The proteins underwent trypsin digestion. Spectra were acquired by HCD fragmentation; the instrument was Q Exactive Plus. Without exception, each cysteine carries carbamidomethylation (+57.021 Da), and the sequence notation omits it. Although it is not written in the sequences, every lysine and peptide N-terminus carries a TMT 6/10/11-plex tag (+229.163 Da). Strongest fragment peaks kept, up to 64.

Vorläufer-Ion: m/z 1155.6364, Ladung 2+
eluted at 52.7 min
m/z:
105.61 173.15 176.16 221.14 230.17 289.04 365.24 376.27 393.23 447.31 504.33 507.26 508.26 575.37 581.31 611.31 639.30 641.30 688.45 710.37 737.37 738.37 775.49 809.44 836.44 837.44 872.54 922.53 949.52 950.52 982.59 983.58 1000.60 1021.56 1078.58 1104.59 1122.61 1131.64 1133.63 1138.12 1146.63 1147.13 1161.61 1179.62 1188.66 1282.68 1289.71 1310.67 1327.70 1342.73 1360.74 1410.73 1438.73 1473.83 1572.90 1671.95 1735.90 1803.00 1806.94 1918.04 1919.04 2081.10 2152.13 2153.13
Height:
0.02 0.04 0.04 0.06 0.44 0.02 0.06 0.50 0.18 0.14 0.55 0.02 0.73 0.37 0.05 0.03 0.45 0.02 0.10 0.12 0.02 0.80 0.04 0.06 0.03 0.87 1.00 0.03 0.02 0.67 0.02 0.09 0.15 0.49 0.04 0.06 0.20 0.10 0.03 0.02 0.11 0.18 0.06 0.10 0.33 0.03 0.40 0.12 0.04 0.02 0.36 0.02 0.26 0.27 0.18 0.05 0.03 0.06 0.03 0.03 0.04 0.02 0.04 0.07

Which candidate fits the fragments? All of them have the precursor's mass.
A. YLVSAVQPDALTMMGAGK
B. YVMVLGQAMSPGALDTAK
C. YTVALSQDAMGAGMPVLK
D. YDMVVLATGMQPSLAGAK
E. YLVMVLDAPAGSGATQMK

(D)
Compare the matched b and y ions: 5 for A, 4 for B, 3 for C, 30 for D and 3 for E.

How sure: almost certain
Matched peaks:
tag ion	230.17
a1	365.24
y1	376.27
b1	393.23
y2	447.31
y3	504.33
b2	508.26
y4	575.37
a3	611.31
b3	639.30
y5	688.45
a4	710.37
b4	738.37
y6	775.49
a5	809.44
b5	837.44
y7	872.54
a6	922.53
b6	950.52
y8-H2O	982.59
y8-NH3	983.58
y8	1000.60
b7	1021.56
b8-H2O	1104.59
b8	1122.61
y9	1131.64
precursor-H2O^2	1146.63
precursor-NH3^2	1147.13
b9-H2O	1161.61
b9	1179.62
y10	1188.66
a10	1282.68
y11	1289.71
b10	1310.67
y12-H2O	1342.73
y12	1360.74
a11	1410.73
b11	1438.73
y13	1473.83
y14	1572.90
y15	1671.95
b14	1735.90
y16	1803.00
b15	1806.94
y17	1918.04
y17 M+1	1919.04